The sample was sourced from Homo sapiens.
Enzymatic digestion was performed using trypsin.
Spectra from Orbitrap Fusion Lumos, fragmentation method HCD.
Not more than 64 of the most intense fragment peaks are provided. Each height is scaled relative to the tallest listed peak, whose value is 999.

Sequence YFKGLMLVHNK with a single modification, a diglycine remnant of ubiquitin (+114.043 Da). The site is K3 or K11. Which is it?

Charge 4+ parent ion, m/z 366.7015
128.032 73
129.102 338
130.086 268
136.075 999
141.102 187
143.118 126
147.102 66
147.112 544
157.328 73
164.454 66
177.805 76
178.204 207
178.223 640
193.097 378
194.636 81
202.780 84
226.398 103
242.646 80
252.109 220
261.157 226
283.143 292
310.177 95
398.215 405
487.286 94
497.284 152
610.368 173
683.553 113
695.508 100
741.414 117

The location is K3: YFK[GG]GLMLVHNK. y1 at 147.112, y3 at 398.215 and y5 at 610.368: consistent with K3, not with K11.

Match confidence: near certain, 99%
Assigned peaks:
136.075 imm Y
147.112 y1
398.215 y3
129.102 y1-H2O
283.143 a2
130.086 y1-NH3
261.157 y2
252.109 int. HN
610.368 y5
497.284 y4
741.414 y6